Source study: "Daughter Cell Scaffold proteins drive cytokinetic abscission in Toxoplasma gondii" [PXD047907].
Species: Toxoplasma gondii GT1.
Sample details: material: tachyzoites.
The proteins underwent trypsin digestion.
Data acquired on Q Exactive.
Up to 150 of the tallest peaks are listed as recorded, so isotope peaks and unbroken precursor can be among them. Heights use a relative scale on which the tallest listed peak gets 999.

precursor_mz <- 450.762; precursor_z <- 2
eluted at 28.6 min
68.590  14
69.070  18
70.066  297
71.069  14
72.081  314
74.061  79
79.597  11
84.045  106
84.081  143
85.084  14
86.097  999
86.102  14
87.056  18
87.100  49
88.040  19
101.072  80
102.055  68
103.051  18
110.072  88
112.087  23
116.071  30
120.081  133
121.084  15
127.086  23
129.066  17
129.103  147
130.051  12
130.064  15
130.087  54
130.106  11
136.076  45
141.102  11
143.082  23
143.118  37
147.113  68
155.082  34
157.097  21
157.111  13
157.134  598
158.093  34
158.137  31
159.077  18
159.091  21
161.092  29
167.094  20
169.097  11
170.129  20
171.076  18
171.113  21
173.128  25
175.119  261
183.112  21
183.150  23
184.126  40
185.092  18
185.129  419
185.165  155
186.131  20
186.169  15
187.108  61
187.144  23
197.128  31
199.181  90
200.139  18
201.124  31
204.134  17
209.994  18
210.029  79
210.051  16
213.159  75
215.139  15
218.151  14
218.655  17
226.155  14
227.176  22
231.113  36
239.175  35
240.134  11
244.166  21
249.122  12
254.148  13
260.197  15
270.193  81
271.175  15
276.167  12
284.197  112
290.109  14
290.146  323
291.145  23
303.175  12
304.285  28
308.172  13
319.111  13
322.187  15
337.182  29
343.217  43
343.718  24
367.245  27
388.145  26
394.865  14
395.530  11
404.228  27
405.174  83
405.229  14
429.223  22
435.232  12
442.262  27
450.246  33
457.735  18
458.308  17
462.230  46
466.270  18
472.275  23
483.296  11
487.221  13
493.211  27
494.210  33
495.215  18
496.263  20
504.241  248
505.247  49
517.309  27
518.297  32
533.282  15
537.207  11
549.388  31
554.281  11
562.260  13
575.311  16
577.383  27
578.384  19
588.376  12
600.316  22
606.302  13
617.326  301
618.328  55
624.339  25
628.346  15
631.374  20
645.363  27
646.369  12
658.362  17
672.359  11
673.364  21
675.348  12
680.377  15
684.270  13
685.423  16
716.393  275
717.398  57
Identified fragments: 175.119 is y1 +R, 290.146 is y2 +D, 405.174 is y3 +D, 504.241 is y4 +V, 617.326 is y5 +L, 716.393 is y6 +V, 185.129 is b2 +AI, 284.197 is b3 +V, 158.093 is y1-NH3, 388.145 is y3-NH3, 487.221 is y4-NH3, 157.134 is a2, 185.165 is int. IV-CO, 213.159 is int. IV, 72.081 is imm. V, 86.097 is imm. L/I, 88.040 is imm. D, 112.087 is imm. R-NH3, 87.100 is imm. L/I isotope, 158.137 is a2 isotope, 186.131 is b2 isotope, 186.169 is int. IV-CO isotope, 505.247 is y4 isotope, 618.328 is y5 isotope, 717.398 is y6 isotope
Putative IDs:
* AIVLVDDR, probability 0.99
Modifications: none
Monoisotopic mass: 899.5076 Da
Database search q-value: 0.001
Source protein: C3H1-type domain-containing protein (TGGT1_308870, S7US37)
Protein positions: 321-328
Measured neutral mass: 899.509 Da